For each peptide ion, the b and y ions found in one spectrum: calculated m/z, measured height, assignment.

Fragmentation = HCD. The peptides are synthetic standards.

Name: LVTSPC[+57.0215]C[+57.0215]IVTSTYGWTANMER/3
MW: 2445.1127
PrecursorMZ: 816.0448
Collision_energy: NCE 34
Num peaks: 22
175.119 229 y1
213.160 260 b2
304.162 55 y2
314.207 78 b3
401.239 39 b4
435.202 48 y3
454.208 12 y7^2+
549.245 170 y4
620.282 363 y5
658.323 20 b6
721.330 639 y6
818.354 173 b7
907.409 312 y7
931.438 169 b8
964.431 999 y8
1030.506 74 b9
1127.494 358 y9
1131.554 17 b10
1228.542 123 y10
1315.574 133 y11
1416.621 166 y12
1515.690 56 y13

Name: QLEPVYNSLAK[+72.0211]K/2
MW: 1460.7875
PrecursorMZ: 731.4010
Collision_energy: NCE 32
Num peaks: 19
147.113 233 y1
242.150 579 b2
347.229 351 y2
371.193 481 b3
418.266 214 y3
497.782 4 y8^2+
531.350 105 y4
546.308 435 y9^2+
567.314 18 b5
610.830 9 y10^2+
618.382 216 y5
732.425 668 y6
844.420 4 b7
895.488 555 y7
994.557 99 y8
1091.609 999 y9
1220.652 263 y10
1315.689 14 b11
1333.736 40 y11

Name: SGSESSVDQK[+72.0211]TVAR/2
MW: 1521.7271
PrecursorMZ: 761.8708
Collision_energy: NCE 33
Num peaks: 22
145.061 133 b2
175.119 196 y1
232.093 181 b3
246.156 188 y2
345.224 138 y3
361.135 82 b4
446.272 269 y4
448.167 43 b5
494.775 9 y8^2+
535.199 17 b6
581.807 9 y10^2+
634.268 13 b7
646.388 239 y5
718.355 15 y13^2+
749.295 12 b8
774.447 427 y6
889.474 999 y7
988.542 443 y8
1075.574 576 y9
1162.606 654 y10
1291.649 71 y11
1378.681 16 y12

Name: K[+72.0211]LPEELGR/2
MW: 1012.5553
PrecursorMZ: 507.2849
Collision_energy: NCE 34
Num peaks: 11
175.119 83 y1
232.140 16 y2
314.207 54 b2
345.224 47 y3
350.685 171 y6^2+
407.227 5 y7^2+
411.260 3 b3
474.267 90 y4
603.310 77 y5
700.362 999 y6
813.446 38 y7

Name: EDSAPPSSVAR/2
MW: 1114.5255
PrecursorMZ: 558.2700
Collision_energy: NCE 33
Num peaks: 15
175.119 205 y1
245.077 83 b2
246.156 22 y2
308.674 119 y6^2+
332.109 79 b3
345.224 14 y3
357.201 686 y7^2+
403.146 15 b4
432.257 20 y4
519.289 50 y5
616.341 353 y6
713.394 999 y7
784.431 69 y8
871.463 134 y9
941.421 23 b10

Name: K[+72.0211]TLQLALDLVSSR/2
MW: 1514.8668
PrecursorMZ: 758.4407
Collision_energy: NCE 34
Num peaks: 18
175.119 157 y1
262.151 49 y2
302.171 420 b2
349.183 221 y3
415.255 255 b3
448.251 125 y4
543.314 161 b4
561.336 424 y5
656.398 45 b5
676.362 261 y6
727.435 28 b6
789.446 394 y7
860.484 999 y8
955.546 24 b8
973.568 821 y9
1101.626 517 y10
1214.710 543 y11
1315.758 207 y12

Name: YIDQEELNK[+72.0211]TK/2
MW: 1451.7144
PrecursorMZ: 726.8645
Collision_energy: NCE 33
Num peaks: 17
147.113 68 y1
248.160 112 y2
277.155 243 b2
392.182 122 b3
448.277 218 y3
520.240 29 b4
562.320 299 y4
649.283 20 b5
675.404 249 y5
778.325 9 b6
804.446 303 y6
891.409 32 b7
933.489 372 y7
1061.547 174 y8
1176.574 999 y9
1205.568 5 b9
1289.658 61 y10

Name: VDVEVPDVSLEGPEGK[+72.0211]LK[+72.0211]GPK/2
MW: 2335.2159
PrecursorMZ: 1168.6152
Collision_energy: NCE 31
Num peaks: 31
147.113 14 y1
215.103 152 b2
244.166 48 y2
301.187 243 y3
314.171 253 b3
443.214 999 b4
501.303 53 y4
542.282 313 b5
577.824 11 y10^2+
614.387 59 y5
639.335 5 b6
754.362 101 b7
791.938 8 y14^2+
814.503 10 y6
853.430 94 b8
871.525 72 y7
897.978 199 y16^2+
940.462 19 b9
947.512 54 y17^2+
1000.567 7 y8
1053.546 7 b10
1061.568 12 y19^2+
1097.620 142 y9
1154.642 305 y10
1182.589 5 b11
1283.684 110 y11
1396.768 42 y12
1483.800 110 y13
1582.869 19 y14
1697.896 1 y15
1794.948 207 y16

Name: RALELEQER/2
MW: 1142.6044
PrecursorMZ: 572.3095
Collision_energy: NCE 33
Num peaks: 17
175.119 999 y1
228.146 48 b2
304.162 69 y2
341.230 88 b3
356.703 52 b6^2+
420.732 20 b7^2+
432.220 442 y3
470.272 486 b4
561.263 80 y4
583.356 317 b5
674.347 407 y5
712.399 729 b6
803.389 192 y6
840.457 298 b7
916.473 350 y7
969.500 533 b8
987.511 859 y8

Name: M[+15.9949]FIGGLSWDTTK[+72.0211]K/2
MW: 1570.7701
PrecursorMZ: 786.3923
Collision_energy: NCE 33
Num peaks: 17
147.113 107 y1
295.111 470 b2
347.229 230 y2
408.195 522 b3
448.277 147 y3
522.238 20 b5
549.324 241 y4
635.322 15 b6
664.351 184 y5
722.354 14 b7
850.430 139 y6
937.463 383 y7
1050.547 96 y8
1107.568 227 y9
1164.589 999 y10
1277.674 374 y11
1424.742 29 y12

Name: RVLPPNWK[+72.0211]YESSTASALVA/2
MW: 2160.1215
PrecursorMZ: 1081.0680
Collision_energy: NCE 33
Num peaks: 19
189.123 37 y2
256.177 43 b2
369.261 999 b3
466.314 113 b4
613.838 171 b9^2+
677.409 134 b6
678.359 248 b10^2+
721.875 194 b11^2+
765.391 48 b12^2+
851.433 40 b14^2+
863.489 122 b7
894.949 61 b15^2+
930.468 101 b16^2+
987.010 90 b17^2+
1063.605 387 b8
1226.668 224 b9
1355.711 261 b10
1442.743 108 b11
1529.775 116 b12

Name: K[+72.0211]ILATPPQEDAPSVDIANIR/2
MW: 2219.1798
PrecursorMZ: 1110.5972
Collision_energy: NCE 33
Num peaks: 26
175.119 81 y1
288.203 58 y2
314.207 342 b2
402.246 24 y3
427.292 261 b3
473.283 59 y4
498.329 83 b4
586.367 279 y5
599.376 52 b5
701.394 62 y6
714.360 11 y13^2+
762.886 102 y14^2+
800.462 21 y7
811.413 999 y15^2+
861.936 16 y16^2+
887.495 15 y8
984.547 312 y9
1055.584 421 y10
1170.611 128 y11
1299.654 97 y12
1427.713 37 y13
1524.765 216 y14
1621.818 795 y15
1722.866 76 y16
1793.903 50 y17
1906.987 26 y18